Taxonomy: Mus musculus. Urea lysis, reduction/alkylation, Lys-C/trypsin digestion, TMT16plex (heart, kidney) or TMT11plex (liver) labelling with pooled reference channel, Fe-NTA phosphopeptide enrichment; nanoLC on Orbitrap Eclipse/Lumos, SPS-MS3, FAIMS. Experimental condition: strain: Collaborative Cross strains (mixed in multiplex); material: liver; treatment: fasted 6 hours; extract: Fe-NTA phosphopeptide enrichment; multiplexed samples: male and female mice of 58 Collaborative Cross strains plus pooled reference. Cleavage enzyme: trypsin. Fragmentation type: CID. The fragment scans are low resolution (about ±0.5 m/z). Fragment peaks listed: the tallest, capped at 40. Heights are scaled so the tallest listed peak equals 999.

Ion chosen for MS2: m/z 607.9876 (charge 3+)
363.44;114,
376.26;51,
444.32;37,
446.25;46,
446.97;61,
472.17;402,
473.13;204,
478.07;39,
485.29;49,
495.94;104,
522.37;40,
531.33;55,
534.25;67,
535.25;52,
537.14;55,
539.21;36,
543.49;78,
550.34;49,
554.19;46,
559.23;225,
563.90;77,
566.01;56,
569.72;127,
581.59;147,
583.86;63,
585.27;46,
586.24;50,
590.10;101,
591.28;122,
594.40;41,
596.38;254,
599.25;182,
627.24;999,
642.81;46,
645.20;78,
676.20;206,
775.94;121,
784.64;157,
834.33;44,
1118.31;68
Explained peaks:
534.25,y4
627.24,y10++
676.20,y11++
472.17,b2
363.44,b4++
446.25,b6-H3PO4++
495.94,b7-H3PO4++
531.33,b8-H3PO4++
444.32,a2
Proposed peptide: [TMT6plex]-LEPRPS[Phospho]VAEVPYR
Posterior probability: 98%
Molecular formula: C76[13C]4H130N20[15N]O25P
Monoisotopic mass: 1820.9389 Da
Error: +1.1 ppm
Intensity explained: 42%
Backbone bonds with an ion: 4 of 12
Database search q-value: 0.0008
Source protein: Septin-9 (Septin9, Q80UG5)
Precursor neutral mass: 1820.941 Da
Order taken from the database: L1-E2, P5-E9, V10-R13